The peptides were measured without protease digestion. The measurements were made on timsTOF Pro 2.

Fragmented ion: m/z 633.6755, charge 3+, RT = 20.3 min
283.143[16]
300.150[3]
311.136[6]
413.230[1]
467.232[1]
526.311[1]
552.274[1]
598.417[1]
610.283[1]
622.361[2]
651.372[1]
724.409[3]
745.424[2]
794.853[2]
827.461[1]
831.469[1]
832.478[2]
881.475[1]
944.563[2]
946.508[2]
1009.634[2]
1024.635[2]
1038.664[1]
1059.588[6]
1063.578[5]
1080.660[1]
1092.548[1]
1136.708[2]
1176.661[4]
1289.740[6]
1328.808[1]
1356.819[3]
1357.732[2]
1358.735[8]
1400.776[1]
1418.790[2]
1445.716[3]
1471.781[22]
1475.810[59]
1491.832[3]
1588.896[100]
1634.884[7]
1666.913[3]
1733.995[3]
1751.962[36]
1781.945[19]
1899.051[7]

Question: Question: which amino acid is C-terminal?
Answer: V, valine.

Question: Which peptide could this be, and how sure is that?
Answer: FYIGEIIGKRGIVGYDV (confidence 0.99)

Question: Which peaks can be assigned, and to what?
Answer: 1063.578 = y10 | 1176.661 = y11 +I | 1289.740 = y12 +I | 1418.790 = y13 +E | 1475.810 = y14 +G | 1588.896 = y15 +I | 1751.962 = y16 +Y | 311.136 = b2 +FY | 610.283 = b5 +IGE | 1666.913 = b15 | 1781.945 = b16 +D | 1400.776 = y13-H2O | 283.143 = a2 | 300.150 = IGE internal | 413.230 = IGEI internal

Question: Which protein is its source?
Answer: ATP synthase F(0) complex subunit g, mitochondrial (Atp5mg, Q6PDU7), residues 87 to 103.

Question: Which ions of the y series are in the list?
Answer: y10, y11, y12, y13, y14, y15 and y16.

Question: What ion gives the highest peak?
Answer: The peak at m/z 1588.896 comes from y15, that is, the last 15 residues (IGEIIGKRGIVGYDV), charge 1+.

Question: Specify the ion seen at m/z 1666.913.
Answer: m/z: 1666.913 | Ion: b15 | Description: the first 15 residues (FYIGEIIGKRGIVGY), charge 1+